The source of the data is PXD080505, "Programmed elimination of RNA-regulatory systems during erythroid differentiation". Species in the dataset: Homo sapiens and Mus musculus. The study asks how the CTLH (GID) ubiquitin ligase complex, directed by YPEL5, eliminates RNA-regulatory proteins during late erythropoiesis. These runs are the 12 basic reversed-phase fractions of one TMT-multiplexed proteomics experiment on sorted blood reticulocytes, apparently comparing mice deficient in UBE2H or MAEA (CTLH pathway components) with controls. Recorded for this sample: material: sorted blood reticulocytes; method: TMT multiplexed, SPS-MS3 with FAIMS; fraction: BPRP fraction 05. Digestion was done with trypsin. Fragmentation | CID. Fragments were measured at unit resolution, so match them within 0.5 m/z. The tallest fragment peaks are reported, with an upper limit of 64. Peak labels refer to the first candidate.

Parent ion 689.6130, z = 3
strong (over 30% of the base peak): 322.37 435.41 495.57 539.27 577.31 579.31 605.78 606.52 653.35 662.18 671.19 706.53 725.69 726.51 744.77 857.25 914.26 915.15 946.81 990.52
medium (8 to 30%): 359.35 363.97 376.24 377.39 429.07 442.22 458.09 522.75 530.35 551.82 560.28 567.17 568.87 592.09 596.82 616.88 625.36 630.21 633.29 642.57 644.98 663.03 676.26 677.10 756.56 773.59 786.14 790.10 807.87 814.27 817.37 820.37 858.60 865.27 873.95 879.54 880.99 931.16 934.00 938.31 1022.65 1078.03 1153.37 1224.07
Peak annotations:
ion	m/z
y2	322.37
y3	435.41
y5	579.31
y6	726.51
y6^2	363.97
y8^2	458.09
y9^2	539.27
y15^2	934.00
b8	990.52
b8^2	495.57
b9	1153.37
b9^2	577.31
b10^2	605.78
b11^2	671.19
b12^2	744.77
b13^2	773.59
b16^2	946.81
b10-18^2	596.82
y13^2 or b14-18^2	807.87
Shortlist:
#1 VTHDMDMC(+57.02)YGMM(+15.99)GSLFR	0.99
Modifications: carbamidomethylation on C8 and oxidation on M12; Matched intensity: 44%; Bonds covered: 10 of 16; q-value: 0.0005; Order not fixed by the main ion series: V1-T2, H3-C8